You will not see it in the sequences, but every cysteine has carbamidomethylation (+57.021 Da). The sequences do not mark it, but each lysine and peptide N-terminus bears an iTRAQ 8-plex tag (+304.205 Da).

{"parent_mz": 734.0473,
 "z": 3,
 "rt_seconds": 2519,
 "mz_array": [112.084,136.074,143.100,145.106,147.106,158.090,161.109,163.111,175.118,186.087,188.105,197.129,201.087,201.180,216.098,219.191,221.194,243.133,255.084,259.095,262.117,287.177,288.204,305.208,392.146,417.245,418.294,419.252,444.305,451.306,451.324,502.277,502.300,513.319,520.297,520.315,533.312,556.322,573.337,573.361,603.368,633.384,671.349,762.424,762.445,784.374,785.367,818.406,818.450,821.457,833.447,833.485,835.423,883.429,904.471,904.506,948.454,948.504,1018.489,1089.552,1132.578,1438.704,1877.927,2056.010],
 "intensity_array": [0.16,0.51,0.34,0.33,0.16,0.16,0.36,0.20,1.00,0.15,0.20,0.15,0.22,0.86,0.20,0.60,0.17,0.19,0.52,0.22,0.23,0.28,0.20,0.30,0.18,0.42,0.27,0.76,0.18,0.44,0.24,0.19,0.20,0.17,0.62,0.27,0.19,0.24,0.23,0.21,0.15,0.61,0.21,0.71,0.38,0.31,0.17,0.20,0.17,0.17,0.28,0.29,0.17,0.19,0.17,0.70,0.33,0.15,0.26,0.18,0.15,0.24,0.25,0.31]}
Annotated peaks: {"y1 +R": 175.118, "y3 +IR": 444.305, "y4 +E": 573.337, "y4++": 287.177, "y6 +FN(deam)": 835.423, "y12": 1438.704, "y13++ +E": 784.374, "b1 +N": 419.252, "b2 +T": 520.297, "b3 +L": 633.384, "b4 +E": 762.424, "b5 +A": 833.447, "b6 +A": 904.506, "y1-NH3": 158.090, "y4-NH3": 556.322, "y5-NH3": 671.349, "y6-NH3": 818.406, "y8-NH3": 1018.489, "b2-H2O": 502.300}
First choice: NTLEAAFNAEFN(deam)EIRR
How sure: high, 99%
Runners-up: none in contention
Mods: deamidation on N12; Elemental formula: C89[13C]7H150N27[15N]O31; Mass error: -1.2 ppm; Share of listed intensity explained: 38%; Backbone bonds with an ion: 10 of 15; Measured neutral mass: 2199.120 Da; Order taken from the database: F7-E10, F11-N12, I14-R15

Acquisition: The biological material was derived from Arachis hypogaea. The sample: run type: fraction series; material: shell; extract: high-pH reversed-phase peptide fraction; itraq channels: mixed treatment conditions. The digesting enzyme was trypsin. Data were collected on TripleTOF 5600.